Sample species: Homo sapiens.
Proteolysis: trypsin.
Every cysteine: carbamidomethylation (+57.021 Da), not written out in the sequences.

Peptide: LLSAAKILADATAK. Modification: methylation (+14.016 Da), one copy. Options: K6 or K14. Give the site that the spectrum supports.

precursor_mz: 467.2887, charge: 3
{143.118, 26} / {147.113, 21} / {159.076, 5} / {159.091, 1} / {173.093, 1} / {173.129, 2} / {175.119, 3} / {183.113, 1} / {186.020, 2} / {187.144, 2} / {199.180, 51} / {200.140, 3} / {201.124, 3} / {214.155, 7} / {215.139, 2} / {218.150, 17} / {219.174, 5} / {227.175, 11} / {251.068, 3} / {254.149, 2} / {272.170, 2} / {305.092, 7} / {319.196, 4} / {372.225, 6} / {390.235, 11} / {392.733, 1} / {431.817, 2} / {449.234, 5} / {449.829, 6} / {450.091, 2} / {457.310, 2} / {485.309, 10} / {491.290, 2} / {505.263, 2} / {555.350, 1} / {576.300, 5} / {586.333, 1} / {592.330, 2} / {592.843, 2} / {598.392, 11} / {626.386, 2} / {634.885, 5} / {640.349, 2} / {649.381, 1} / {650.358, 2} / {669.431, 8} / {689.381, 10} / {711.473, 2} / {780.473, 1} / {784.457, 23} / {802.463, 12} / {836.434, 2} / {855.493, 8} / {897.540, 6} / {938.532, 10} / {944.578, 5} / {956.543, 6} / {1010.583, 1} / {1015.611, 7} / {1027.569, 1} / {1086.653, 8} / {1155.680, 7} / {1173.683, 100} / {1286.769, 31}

K6 bears the modification, and the peptide is LLSAAK[Methyl]ILADATAK. Take y1 at 147.113, y2 at 218.150 and y8 at 802.463: this evidence fits K6 and not K14.

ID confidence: good, 90%
Fragment ions: 147.11 [y1]; 159.08 [internal-SA]; 173.09 [internal-AT]; 199.18 [a2]; 200.14 [y2-18]; 201.12 [y2-17]; 214.16 [internal-AK[Methyl]]; 218.15 [y2]; 227.18 [b2]; 319.20 [y3]; 372.23 [y4-18]; 390.24 [y4]; 392.73 [y8-18^2]; 505.26 [y5]; 576.30 [y6]; 598.39 [b6]; 634.89 [y13-18^2]; 689.38 [y7]; 711.47 [b7]; 784.46 [y8-18]; 802.46 [y8]; 944.58 [y9]; 1015.61 [y10]; 1086.65 [y11]; 1155.68 [y12-18]; 1173.68 [y12]; 1286.77 [y13]